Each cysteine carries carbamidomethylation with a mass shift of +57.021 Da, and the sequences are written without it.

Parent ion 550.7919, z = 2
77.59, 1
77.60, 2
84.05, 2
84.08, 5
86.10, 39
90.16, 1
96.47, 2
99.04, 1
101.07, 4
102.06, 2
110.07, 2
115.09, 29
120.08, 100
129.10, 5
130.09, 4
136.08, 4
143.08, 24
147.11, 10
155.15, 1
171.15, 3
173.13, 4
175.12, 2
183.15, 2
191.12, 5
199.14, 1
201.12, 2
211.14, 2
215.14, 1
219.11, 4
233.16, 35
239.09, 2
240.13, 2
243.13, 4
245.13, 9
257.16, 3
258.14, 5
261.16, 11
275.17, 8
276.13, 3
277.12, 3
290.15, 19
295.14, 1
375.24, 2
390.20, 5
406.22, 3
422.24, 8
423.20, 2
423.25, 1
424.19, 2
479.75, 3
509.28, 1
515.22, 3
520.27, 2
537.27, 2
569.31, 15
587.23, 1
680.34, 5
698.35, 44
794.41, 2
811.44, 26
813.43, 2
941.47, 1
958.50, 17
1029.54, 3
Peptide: AAFIEFFQK
Chance of being right: 99%
Elemental formula: C55H77N11O13 | Explained intensity: 90% | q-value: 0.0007 | Protein match: Alanine--tRNA ligase (WBGene00113192, A0A2A6BL30) | Organism: Pristionchus pacificus | Observed mass: 1099.569 Da | Residues the ladder does not order: none
Peaks accounted for: {"84.05": "imm. E-H2O", "84.08": "imm. K-NH3", "86.10": "imm. L/I", "101.07": "imm. Q", "102.06": "imm. E", "115.09": "a2", "120.08": "imm. F", "129.10": "y1-H2O", "130.09": "y1-NH3", "143.08": "b2", "147.11": "y1", "191.12": "int(AF-CO)", "215.14": "int(IE-CO)", "219.11": "int(AF)", "233.16": "int(FI-CO)", "243.13": "int(IE)", "257.16": "y2-H2O", "258.14": "y2-NH3", "261.16": "int(FI)", "275.17": "y2", "276.13": "int(FQ)", "277.12": "int(EF)", "290.15": "b3", "295.14": "int(FF)", "390.20": "int(FIE)", "406.22": "y6^2+", "422.24": "y3", "423.20": "int(FFQ)", "424.19": "int(EFF)", "479.75": "y7^2+", "537.27": "int(FIEF)", "569.31": "y4", "680.34": "y5-H2O", "698.35": "y5", "794.41": "y6-NH3", "811.44": "y6", "941.47": "y7-NH3", "958.50": "y7", "1029.54": "y8"}

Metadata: The study covers Caenorhabditis briggsae and Pristionchus pacificus. Recorded for this sample: material: whole animals (gravid adults); genotype: wild type; treatment: IgG control (rabbit IgG); time: adult; extract: immunoprecipitation. Protease used: trypsin. Fragmentation by HCD; spectra measured on Q Exactive Plus.